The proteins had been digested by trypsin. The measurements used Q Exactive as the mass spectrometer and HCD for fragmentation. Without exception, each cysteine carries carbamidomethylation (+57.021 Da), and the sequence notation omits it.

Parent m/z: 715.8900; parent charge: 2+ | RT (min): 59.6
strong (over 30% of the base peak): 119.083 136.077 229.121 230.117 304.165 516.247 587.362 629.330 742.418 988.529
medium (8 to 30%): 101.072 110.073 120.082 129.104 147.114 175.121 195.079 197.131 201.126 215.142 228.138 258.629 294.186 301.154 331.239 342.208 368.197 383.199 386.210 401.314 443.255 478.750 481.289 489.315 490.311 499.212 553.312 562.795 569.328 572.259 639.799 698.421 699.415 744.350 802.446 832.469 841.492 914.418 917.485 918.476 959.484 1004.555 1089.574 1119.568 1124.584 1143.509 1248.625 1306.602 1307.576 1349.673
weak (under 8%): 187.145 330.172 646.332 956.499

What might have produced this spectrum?
LDLTADSQPPVFK (almost certain, 99%)

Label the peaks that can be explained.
{"y1 +K": 147.114, "y2 +F": 294.186, "y4 +PV": 490.311, "y5 +P": 587.362, "y7 +SQ": 802.446, "y8 +D": 917.485, "y9 +A": 988.529, "y10 +T": 1089.574, "b2 +LD": 229.121, "b3 +L": 342.208, "b4 +T": 443.255, "b6 +AD": 629.330, "y1-H2O": 129.104, "b11-H2O": 1119.568, "a2": 201.126, "int. DLT": 330.172, "immonium Q": 101.072, "immonium F": 120.082}

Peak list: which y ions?
y1, y2, y4, y5, y7, y8, y9 and y10.

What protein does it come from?
Transcription intermediary factor 1-beta (TRIM28, Q13263), residues 495 to 507.

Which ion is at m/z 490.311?
Ion y4 is the peak at m/z 490.311: the last 4 residues (PVFK), charge 1+.